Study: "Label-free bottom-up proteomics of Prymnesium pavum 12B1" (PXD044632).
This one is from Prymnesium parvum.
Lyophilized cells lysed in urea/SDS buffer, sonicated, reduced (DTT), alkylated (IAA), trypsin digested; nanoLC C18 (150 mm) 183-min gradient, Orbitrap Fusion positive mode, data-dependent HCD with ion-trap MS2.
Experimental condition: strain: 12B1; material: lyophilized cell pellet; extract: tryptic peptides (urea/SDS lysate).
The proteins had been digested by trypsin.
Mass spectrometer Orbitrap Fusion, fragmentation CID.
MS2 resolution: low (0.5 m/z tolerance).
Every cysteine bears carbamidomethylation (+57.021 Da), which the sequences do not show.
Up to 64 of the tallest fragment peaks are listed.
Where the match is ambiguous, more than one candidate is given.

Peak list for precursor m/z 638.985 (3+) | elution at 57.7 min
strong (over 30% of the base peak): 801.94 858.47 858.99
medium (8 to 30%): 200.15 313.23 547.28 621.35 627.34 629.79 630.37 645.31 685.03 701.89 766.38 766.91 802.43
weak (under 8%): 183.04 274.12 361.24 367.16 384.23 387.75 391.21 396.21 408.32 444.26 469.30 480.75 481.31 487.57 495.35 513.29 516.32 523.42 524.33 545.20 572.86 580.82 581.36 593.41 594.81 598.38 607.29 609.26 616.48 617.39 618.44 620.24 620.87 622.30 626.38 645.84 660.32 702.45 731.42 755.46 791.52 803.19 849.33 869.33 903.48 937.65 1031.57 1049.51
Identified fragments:
858.47,y16²⁺
801.94,y15²⁺
766.38,y14²⁺
701.89,y13²⁺
200.15,b2
313.23,b3
547.28,y5
685.03,b13²⁺
645.31,y12²⁺
626.38,b6
580.82,y11²⁺
384.23,b4
513.29,b5
480.75,y9²⁺
755.46,b7
495.35,b5-H2O
903.48,y8
Proposed sequence: AQLAELEAEGEARPSTSR
How sure: secure
Alternative assignments: -
Formula: C78H131N25O31 | Calculated mass: 1913.9443 Da | Bond coverage: 9 of 17 | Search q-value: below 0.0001 | Neutral mass: 1913.933 Da